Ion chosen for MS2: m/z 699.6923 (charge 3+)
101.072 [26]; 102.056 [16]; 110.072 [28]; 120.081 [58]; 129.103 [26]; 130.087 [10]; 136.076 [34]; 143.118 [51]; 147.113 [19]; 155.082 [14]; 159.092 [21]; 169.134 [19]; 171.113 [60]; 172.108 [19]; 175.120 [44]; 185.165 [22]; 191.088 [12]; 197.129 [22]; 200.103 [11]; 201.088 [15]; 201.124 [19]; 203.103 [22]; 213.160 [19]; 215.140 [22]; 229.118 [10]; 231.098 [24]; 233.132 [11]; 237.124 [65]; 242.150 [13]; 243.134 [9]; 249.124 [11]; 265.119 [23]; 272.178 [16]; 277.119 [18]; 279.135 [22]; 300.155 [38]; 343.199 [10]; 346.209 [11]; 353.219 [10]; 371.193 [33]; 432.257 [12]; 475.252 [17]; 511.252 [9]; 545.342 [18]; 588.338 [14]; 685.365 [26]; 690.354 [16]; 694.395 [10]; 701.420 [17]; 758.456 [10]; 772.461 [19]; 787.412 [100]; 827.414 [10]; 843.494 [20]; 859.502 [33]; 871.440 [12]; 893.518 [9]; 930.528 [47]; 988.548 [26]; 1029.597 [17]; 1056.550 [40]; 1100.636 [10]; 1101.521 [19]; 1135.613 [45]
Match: EIGVEGELGGQAAVPGAAGTWK
Confidence: highly likely
Precursor error: +0.6 ppm | Bond coverage: 6 of 21 | Protein's organism: Streptomyces rimosus | Neutral mass: 2096.055 Da | Order not shown by the fragments: E1-I2, V4-L8, G9-V14, G16-W21
Assignments: 147.113 y1, 690.354 y7, 787.412 y8, 243.134 b2, 300.155 b3, 827.414 b8, 129.103 y1-18, 130.087 y1-17, 102.056 a1, 215.140 a2, 101.072 imm(Q), 159.092 imm(W)

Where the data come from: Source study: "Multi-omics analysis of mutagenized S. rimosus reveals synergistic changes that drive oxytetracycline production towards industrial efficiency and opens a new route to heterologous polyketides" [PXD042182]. The biological material was derived from Streptomyces rimosus subsp. rimosus. The enzyme used for digestion was trypsin. Measured on Q Exactive HF. Peaks come from MaxQuant's processed lists, in which most multiply charged fragments are given as 1+.